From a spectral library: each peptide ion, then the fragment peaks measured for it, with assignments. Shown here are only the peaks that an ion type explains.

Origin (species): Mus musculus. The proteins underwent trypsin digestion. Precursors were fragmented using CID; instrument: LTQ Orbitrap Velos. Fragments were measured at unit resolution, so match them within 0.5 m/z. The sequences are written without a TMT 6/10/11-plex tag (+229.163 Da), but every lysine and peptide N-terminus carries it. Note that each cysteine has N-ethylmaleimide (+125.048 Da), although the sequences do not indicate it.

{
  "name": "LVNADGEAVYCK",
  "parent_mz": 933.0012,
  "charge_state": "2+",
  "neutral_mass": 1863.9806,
  "mzs": [315.28, 343.31, 442.31, 556.36, 604.31, 627.54, 742.41, 743.45, 767.44, 866.42, 867.51, 924.05, 999.56, 1098.50, 1123.44, 1124.64, 1238.61, 1309.57, 1423.61, 1522.64],
  "intensities": [81, 103, 94, 133, 204, 91, 736, 184, 268, 347, 117, 335, 144, 145, 999, 245, 120, 131, 195, 179],
  "annotation": ["a1", "b1", "b2", "b3", "y2", "b4", "b5", "b5 isotope", "y3", "y4", "y4 isotope", "precursor-H2O 2+", "b8", "b9", "y7", "y7 isotope", "y8", "y9", "y10", "y11"]
}
ID confidence: 99%

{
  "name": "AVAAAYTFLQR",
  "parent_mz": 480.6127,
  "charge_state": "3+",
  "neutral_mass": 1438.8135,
  "mzs": [303.21, 307.30, 332.73, 388.81, 414.38, 416.28, 430.30, 439.27, 474.73, 503.84, 512.87, 542.36, 563.35, 564.32, 569.32, 613.40, 614.37, 633.39, 664.39, 665.40, 776.46, 827.40],
  "intensities": [70, 51, 72, 135, 105, 179, 75, 261, 999, 272, 113, 98, 230, 29, 191, 233, 29, 38, 199, 35, 73, 47],
  "annotation": ["y2", "b5 2+", "y5 2+", "b6 2+", "y6 2+", "y3", "b7-H2O 2+", "b7 2+", "precursor-H2O 3+", "b8-H2O 2+", "b8 2+", "b4", "y4", "y4 isotope", "b9 2+", "b5", "b5 isotope", "b10 2+", "y5", "y5 isotope", "b6", "y6"]
}
ID confidence: 99%

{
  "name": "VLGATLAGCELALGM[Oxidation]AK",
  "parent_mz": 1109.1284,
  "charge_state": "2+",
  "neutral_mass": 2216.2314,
  "mzs": [570.32, 671.43, 766.58, 784.60, 855.54, 912.59, 1077.18, 1078.11, 1100.22, 1269.61, 1362.54, 1364.76, 1382.64, 1433.62, 1434.60, 1453.69, 1546.68, 1566.78],
  "intensities": [42, 30, 34, 37, 86, 29, 999, 328, 35, 37, 67, 22, 33, 86, 25, 55, 36, 60],
  "annotation": ["b4", "b5", "b6-H2O", "b6", "b7", "b8", "y8", "y8 isotope", "precursor-H2O 2+", "b10", "y10", "b11-H2O", "b11", "y11", "y11 isotope", "b12", "y12", "b13"]
}
ID confidence: 99%

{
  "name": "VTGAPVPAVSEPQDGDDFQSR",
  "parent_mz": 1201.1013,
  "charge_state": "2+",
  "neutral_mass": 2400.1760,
  "mzs": [487.28, 530.41, 537.30, 538.33, 558.37, 559.44, 652.32, 653.36, 655.41, 726.48, 754.47, 755.47, 824.34, 825.33, 922.57, 923.55, 1021.59, 1164.42, 1237.65, 1238.65, 1380.50, 1577.76, 1647.64, 1749.78, 1843.67],
  "intensities": [221, 133, 289, 120, 468, 158, 357, 167, 117, 123, 567, 318, 999, 519, 154, 100, 220, 592, 367, 350, 216, 454, 466, 133, 213],
  "annotation": ["b3", "a4", "y4", "y4 isotope", "b4", "b4 isotope", "y5", "y5 isotope", "b5", "a6", "b6", "b6 isotope", "y7", "y7 isotope", "b8", "b8 isotope", "b9", "y10", "b11", "b11 isotope", "y12", "b14", "y15", "b16", "y17"]
}
ID confidence: 99%